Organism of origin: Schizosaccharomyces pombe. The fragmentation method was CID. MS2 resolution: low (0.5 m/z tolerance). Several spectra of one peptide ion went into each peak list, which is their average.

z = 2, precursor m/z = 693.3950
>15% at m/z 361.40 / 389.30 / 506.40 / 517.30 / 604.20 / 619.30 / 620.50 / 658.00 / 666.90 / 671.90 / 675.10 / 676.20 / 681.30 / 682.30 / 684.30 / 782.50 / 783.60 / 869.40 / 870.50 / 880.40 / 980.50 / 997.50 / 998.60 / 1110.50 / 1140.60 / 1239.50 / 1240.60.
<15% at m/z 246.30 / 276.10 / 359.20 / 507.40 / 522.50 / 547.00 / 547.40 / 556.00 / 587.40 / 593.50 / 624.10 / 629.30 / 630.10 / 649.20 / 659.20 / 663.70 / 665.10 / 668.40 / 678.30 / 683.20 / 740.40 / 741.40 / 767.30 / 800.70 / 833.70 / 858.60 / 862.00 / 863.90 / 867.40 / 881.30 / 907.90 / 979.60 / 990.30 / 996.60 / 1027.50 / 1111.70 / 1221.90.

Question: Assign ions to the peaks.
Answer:
246.30,y2
359.20,y3
506.40,y4
619.30,y5
782.50,y6
869.40,y7
997.50,y8
1110.50,y9
556.00,y9++
629.30,y10++
658.00,y11++
276.10,b3
389.30,b4
517.30,b5
604.20,b6
767.30,b7
880.40,b8
1027.50,b9
1140.60,b10
1239.50,b11
980.50,y8-NH3
684.30,p-H2O++
507.40,y4 13C
783.60,y6 13C
870.50,y7 13C
881.30,b8 13C
998.60,y8 13C
1111.70,y9 13C
1240.60,b11 13C

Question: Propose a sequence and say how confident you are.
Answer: AGFIQSYIFLVK (99%)

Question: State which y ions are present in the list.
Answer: y2, y3, y4, y5, y6, y7, y8, y9, y10 and y11.

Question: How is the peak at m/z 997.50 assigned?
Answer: m/z 997.50 is due to y8, that is, the last 8 residues (QSYIFLVK), charge 1+.

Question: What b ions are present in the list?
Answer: b3, b4, b5, b6, b7, b8, b9, b10 and b11.